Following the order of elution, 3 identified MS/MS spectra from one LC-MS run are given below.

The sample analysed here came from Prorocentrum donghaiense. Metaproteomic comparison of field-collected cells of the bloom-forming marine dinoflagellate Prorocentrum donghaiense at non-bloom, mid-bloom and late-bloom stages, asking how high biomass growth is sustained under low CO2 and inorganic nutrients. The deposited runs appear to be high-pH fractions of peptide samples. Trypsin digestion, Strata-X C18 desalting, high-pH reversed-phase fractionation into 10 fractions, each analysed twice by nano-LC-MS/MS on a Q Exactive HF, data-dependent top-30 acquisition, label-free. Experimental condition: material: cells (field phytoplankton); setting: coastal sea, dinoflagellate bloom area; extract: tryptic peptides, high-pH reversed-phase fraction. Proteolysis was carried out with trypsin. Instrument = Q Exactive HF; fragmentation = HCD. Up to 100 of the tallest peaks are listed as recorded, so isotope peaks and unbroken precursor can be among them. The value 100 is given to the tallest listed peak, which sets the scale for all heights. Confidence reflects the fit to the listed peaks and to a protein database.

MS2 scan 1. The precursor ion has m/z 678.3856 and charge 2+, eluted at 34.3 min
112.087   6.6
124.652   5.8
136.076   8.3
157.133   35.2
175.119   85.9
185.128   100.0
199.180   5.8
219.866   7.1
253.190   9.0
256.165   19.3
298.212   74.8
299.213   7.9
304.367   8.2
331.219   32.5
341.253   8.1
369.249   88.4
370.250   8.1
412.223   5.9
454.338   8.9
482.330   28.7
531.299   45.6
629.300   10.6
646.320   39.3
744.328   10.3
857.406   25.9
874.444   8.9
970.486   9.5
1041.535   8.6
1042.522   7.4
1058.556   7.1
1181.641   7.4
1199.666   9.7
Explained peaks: y1 +R (175.119), y2 +R (331.219), y4 +AE (531.299), y5 +D (646.320), y7 +ID (874.444), y9 +AI (1058.556), b2 +LA (185.128), b3 +I (298.212), b4 +A (369.249), b5 +I (482.330), b11 (1181.641), y5-NH3 (629.300), y6-NH3 (744.328), y7-NH3 (857.406), y8-NH3 (970.486), y9-NH3 (1041.535), a2 (157.133), a4 (341.253), a5 (454.338), internal-AIA (256.165), R-NH3 immonium (112.087), b3 isotope (299.213), b4 isotope (370.250)
Putative IDs:
  LAIAIIDDAERR (0.99)
Calculated monoisotopic mass: 1354.7569 Da
Share of listed intensity explained: 91%
Bonds covered: 8 of 11
Residues whose order the peaks leave open: L1-A2, I6-D7, A9-E10

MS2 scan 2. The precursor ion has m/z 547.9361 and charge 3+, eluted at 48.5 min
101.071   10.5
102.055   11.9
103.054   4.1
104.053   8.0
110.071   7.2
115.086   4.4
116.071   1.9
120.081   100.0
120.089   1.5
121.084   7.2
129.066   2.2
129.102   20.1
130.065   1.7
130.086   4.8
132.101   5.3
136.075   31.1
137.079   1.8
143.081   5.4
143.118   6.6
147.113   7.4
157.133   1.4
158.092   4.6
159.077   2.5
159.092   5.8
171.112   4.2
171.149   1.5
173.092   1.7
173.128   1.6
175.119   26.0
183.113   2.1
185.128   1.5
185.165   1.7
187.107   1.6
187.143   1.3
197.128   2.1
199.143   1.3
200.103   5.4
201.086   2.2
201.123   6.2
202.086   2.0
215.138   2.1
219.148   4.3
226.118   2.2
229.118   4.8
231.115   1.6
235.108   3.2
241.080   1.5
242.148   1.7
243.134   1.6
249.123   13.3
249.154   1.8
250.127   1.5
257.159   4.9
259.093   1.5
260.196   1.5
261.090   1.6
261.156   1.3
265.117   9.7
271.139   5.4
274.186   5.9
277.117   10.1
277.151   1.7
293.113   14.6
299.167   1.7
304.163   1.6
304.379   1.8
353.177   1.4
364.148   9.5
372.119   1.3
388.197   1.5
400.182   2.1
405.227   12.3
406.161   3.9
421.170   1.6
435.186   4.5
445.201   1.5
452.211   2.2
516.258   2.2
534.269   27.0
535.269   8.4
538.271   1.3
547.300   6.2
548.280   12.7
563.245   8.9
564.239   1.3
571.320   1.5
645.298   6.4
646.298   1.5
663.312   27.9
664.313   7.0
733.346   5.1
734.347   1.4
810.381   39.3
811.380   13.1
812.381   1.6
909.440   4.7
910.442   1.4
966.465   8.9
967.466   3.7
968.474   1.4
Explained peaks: y1 +R (175.119), y2 +V (274.186), y3 +M (405.227), y4 +E (534.269), y5 +E (663.312), y6 +F (810.381), y7 +V (909.440), y8 +G (966.465), b2 +YE (293.113), b3 +A (364.148), b4 +A (435.186), b5 +Q (563.245), b7 +LG (733.346), y1-NH3 (158.092), y2-NH3 (257.159), y3-NH3 (388.197), y4-H2O (516.258), y5-H2O (645.298), a2 (265.117), internal-AA-CO (115.086), internal-AA (143.081), internal-LG-CO (143.118), internal-LG (171.112), internal-EA-CO (173.092), internal-AQ (200.103), internal-EA (201.086), internal-MV (231.115), internal-EE-H2O (241.080), internal-QL (242.148), internal-FE-CO (249.123), internal-EE (259.093), internal-EM (261.090), internal-AAQ (271.139), internal-FE (277.117), internal-GVF (304.163), internal-EAAQ (400.182), internal-FEE (406.161), Q immonium (101.071), E immonium (102.055), M immonium (104.053), F immonium (120.081), Y immonium (136.075), F immonium isotope (121.084), Y immonium isotope (137.079), internal-FE-CO isotope (250.127), y4 isotope (535.269), y5-H2O isotope (646.298), y5 isotope (664.313), b7 isotope (734.347), y6 isotope (811.380), y6 2nd isotope (812.381), y7 isotope (910.442), y8 isotope (967.466), y8 2nd isotope (968.474)
Putative IDs:
  YEAAQLGVFEEMVR (0.99)
Calculated monoisotopic mass: 1640.7868 Da
Share of listed intensity explained: 78%
Bonds covered: 12 of 13
Residues whose order the peaks leave open: Y1-E2

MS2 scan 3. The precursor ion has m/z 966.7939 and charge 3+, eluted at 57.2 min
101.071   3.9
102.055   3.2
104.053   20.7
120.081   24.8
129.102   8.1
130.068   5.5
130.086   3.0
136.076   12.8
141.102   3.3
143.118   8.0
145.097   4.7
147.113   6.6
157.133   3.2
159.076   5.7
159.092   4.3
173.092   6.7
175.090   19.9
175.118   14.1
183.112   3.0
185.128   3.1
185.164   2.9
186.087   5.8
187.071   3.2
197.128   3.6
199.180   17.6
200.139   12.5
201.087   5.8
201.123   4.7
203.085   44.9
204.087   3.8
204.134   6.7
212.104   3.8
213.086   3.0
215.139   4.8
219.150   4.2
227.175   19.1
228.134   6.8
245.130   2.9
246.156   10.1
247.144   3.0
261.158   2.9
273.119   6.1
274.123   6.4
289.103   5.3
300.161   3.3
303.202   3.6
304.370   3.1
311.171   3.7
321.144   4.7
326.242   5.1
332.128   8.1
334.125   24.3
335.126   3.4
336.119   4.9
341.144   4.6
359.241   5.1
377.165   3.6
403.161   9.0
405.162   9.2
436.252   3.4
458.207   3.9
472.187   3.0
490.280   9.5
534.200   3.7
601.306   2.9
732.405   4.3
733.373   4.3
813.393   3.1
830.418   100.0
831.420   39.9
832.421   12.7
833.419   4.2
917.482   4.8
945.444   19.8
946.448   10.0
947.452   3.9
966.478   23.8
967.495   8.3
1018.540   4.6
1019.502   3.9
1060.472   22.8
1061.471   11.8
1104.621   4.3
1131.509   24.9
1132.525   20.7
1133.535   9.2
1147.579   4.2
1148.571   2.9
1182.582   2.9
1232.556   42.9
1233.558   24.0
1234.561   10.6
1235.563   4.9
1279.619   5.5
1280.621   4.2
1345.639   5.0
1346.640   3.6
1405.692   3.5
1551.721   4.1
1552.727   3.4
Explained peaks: y1 +R (175.118), y2 +A (246.156), y3 +I (359.241), y4 +M (490.280), y7 +PNE (830.418), y8 +D (945.444), y9 +D (1060.472), y10 +A (1131.509), y11 +T (1232.556), y12 +I (1345.639), b2 +MA (203.085), y5-H2O (601.306), y7-NH3 (813.393), a2 (175.090), internal-TA-CO (145.097), internal-IA-CO (157.133), internal-TG (159.076), internal-TA (173.092), internal-IA (185.128), internal-GQ (186.087), internal-AD (187.071), internal-IT-H2O (197.128), internal-NI-CO (200.139), internal-AE (201.087), internal-PN (212.104), internal-DP (213.086), internal-IT (215.139), internal-NI (228.134), internal-MI (245.130), internal-LF (261.158), internal-SAN (273.119), internal-PNE (341.144), internal-PNEM (472.187), Q immonium (101.071), E immonium (102.055), M immonium (104.053), F immonium (120.081), b2 isotope (204.087), y7 isotope (831.420), y7 2nd isotope (832.421), y7 3rd isotope (833.419), y8 isotope (946.448), y8 2nd isotope (947.452), y9 isotope (1061.471), y11 isotope (1233.558), y11 2nd isotope (1234.561), y11 3rd isotope (1235.563), y12 isotope (1346.640)
Putative IDs:
  MAM[Oxidation]AETGQGKLFSANITADDPNEMIAR (0.85)
Calculated monoisotopic mass: 2897.3358 Da
Share of listed intensity explained: 64%
Bonds covered: 11 of 26
Residues whose order the peaks leave open: M1-A2, M3-N15, P21-E23